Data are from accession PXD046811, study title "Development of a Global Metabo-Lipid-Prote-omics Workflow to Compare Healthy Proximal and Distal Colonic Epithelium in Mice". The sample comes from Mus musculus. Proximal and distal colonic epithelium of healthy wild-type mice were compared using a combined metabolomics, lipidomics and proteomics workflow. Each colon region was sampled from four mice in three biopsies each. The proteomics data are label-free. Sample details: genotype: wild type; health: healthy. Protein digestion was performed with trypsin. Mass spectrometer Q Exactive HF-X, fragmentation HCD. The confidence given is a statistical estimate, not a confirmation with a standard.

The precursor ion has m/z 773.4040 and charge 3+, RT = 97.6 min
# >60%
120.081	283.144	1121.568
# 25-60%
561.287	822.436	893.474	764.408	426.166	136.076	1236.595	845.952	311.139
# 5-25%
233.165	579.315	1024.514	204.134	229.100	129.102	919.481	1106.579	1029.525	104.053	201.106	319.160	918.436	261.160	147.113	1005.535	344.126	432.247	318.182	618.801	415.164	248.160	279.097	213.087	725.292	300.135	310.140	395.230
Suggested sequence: FIGYFPTSGGC[Carbamidomethyl]TRPGIIFISK (probable, 90%)
Mods: carbamidomethylation on C11 | Intensity explained: 28% | Backbone bonds with an ion: 5 of 20 | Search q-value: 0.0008 | Protein match: C-C motif chemokine 9 (Ccl9, P51670) | Residues: 70-90 | Neutral mass: 2317.190 Da | Residues the ladder does not order: F1-I2, P6-S20
Assignments: 120.081: immonium F; 129.102: y1-H2O; 136.076: immonium Y; 147.113: y1; 233.165: a2; 261.160: b2; 318.182: b3; 845.952: y16++; 919.481: y17++; 1029.525: y19++
Apparently also in the isolation window: FYDPMAGSVFLDGK [z=2] - 204.134: y2; 311.139: b2; 319.160: y3; 426.166: b3; 432.247: y4; 579.315: y5; 725.292: b6; 822.436: y8; 893.474: y9; 1024.514: y10; 1121.568: y11; 1236.595: y12